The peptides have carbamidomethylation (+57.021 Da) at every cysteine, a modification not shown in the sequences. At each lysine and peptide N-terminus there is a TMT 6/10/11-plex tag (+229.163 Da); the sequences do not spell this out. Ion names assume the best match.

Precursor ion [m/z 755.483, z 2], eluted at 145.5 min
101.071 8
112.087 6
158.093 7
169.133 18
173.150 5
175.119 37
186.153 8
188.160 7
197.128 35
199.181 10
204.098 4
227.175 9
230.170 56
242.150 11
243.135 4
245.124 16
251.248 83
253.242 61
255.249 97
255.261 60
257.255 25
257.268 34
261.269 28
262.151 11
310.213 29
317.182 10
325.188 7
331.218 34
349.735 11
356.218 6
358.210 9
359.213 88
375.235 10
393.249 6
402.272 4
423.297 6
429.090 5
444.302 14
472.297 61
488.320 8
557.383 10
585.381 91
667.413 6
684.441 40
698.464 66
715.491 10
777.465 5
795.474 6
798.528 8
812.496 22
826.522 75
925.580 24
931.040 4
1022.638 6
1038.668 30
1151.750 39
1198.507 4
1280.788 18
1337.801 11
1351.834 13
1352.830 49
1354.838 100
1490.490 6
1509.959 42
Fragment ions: 175.119 -> y1 +R, 262.151 -> y2 +S, 375.235 -> y3 +I, 488.320 -> y4 +I, 684.441 -> y6 +PV, 812.496 -> y7 +Q, 925.580 -> y8 +L, 1038.668 -> y9 +L, 1151.750 -> y10 +L, 359.213 -> b1 +E, 472.297 -> b2 +L, 585.381 -> b3 +L, 698.464 -> b4 +L, 826.522 -> b5 +Q, 1022.638 -> b7 +PV, 158.093 -> y1-NH3, 245.124 -> y2-NH3, 358.210 -> y3-NH3, 667.413 -> y6-NH3, 795.474 -> y7-NH3, 331.218 -> a1, 444.302 -> a2, 557.383 -> a3, 798.528 -> a5, 1509.959 -> precursor, 169.133 -> int PV-CO, 197.128 -> int PV, 199.181 -> int LL-CO, 227.175 -> int LL, 242.150 -> int LQ, 310.213 -> int PVI, 325.188 -> int QPV, 423.297 -> int PVII, 101.071 -> Q immonium, 112.087 -> R-NH3 immonium, 230.170 -> tag ion
Possible peptides:
#1 ELLLQPVIISR	confident, 99%
Molecular formula: C67[13C]4H125N16[15N]O18; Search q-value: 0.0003; Taxon: Cyprinodon variegatus; Measured neutral mass: 1508.951 Da; Order not fixed by the main ion series: P6-V7

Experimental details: Source organism: Cyprinodon variegatus. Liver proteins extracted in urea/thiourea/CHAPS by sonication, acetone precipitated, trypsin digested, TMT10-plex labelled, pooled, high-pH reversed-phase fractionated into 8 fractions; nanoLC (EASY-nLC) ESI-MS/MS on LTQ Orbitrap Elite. The sample: run type: fraction series; material: liver; sex: male; TMT mix: 5 ethinyl estradiol 100 ng/L pools and 5 solvent control (DMSO) pools; time: 7 days exposure. Protein digestion was performed with trypsin. Mass spectrometer used: LTQ Orbitrap Elite.